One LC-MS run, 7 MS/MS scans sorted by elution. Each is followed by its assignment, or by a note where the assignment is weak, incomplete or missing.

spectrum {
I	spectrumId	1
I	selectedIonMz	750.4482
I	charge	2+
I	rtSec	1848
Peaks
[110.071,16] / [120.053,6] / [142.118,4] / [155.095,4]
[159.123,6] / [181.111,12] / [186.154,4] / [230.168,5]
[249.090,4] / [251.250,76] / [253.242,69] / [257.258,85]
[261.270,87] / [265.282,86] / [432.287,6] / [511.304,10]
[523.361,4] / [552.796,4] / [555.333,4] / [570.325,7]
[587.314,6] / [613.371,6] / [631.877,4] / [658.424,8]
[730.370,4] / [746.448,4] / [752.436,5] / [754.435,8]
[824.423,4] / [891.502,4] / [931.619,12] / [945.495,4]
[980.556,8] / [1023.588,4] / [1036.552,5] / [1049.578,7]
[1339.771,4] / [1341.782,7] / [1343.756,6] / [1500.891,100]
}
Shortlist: {"[TMTpro]-QHALHSAK[TMTpro]": 0.50}
Ion assignments: 110.071 = imm(H), 570.325 = b2, 1049.578 = b7, 613.371 = a3, 891.502 = b5, 746.448 = y4

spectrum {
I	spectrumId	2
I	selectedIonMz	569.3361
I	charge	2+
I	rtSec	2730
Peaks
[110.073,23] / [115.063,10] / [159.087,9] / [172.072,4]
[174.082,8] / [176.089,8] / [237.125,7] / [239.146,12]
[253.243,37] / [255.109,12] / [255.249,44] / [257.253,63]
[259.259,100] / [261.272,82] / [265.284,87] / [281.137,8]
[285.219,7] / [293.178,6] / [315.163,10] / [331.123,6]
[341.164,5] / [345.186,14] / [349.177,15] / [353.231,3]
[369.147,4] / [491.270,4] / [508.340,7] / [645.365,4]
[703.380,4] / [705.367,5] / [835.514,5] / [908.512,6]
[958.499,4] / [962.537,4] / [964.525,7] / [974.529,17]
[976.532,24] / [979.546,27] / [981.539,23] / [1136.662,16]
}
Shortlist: no peptide assigned

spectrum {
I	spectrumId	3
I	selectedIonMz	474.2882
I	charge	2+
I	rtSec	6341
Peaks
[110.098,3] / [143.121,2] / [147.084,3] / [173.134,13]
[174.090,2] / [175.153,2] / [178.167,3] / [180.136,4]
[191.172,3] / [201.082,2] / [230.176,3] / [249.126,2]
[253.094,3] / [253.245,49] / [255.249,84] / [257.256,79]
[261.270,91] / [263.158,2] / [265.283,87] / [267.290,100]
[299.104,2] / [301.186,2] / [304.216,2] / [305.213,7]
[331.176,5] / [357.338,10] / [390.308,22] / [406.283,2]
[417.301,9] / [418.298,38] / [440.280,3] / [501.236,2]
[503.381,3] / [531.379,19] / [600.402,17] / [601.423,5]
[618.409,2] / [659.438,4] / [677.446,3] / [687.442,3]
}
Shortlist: unknown

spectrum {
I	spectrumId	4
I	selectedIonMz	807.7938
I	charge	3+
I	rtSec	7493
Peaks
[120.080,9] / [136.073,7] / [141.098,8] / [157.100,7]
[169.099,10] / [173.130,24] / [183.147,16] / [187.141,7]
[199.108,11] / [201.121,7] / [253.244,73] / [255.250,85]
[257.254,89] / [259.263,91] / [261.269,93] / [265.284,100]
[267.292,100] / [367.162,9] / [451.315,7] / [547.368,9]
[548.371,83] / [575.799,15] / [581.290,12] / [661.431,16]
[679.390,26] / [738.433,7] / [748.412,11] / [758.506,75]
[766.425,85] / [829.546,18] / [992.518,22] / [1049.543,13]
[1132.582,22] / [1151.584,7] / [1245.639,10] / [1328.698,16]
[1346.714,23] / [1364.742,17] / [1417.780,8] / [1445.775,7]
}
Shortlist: unassigned

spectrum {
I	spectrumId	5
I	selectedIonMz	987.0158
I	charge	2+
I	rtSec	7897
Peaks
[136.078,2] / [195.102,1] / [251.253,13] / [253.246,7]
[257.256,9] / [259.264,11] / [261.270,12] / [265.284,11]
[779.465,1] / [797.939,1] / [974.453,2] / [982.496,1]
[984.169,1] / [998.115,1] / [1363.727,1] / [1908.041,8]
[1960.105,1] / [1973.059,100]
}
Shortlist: not identified

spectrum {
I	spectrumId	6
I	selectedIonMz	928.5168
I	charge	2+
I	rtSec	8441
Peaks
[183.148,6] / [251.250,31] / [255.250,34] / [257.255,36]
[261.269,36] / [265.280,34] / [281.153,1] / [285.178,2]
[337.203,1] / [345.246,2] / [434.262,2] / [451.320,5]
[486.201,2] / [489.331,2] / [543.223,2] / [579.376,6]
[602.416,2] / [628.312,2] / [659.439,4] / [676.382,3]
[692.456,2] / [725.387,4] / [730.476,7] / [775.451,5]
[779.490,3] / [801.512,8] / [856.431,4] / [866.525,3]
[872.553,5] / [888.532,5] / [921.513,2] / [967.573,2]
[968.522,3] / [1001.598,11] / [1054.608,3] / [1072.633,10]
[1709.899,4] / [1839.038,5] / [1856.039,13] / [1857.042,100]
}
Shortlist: no confident match
Seems to contain ions of: [TMTpro]-AILGAAAEAPLC[Carbamidomethyl]DGLSTSSLQK[TMTpro], 3+, precursor 927.85. Ions: 451.320 = y1, 579.376 = y2, 602.416 = b3, 659.439 = b4, 730.476 = b5, 779.490 = y4, 801.512 = b6, 866.525 = y5, 872.553 = b7, 967.573 = y6, 1001.598 = b8, 1054.608 = y7, 1072.633 = b9, 1709.899 = y13

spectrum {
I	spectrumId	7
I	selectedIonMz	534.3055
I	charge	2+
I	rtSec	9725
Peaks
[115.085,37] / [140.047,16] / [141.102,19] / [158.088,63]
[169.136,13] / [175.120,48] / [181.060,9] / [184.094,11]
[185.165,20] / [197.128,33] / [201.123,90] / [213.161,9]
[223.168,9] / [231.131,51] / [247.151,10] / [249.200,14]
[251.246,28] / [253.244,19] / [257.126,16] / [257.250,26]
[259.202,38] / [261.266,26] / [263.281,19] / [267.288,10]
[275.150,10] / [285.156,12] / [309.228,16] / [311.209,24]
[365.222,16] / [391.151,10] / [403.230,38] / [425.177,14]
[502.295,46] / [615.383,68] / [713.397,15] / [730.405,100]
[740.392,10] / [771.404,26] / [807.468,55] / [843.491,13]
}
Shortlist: no reliable match

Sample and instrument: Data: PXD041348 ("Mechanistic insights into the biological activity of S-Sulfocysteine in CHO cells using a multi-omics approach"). The sample is from Cricetulus griseus. Experimental condition: run type: fraction series; strain: CHO-K1 GS; material: cells; extract: tryptic peptides, high pH reversed-phase fraction; fraction: fraction 3. Enzyme: trypsin. Instrument = timsTOF Pro.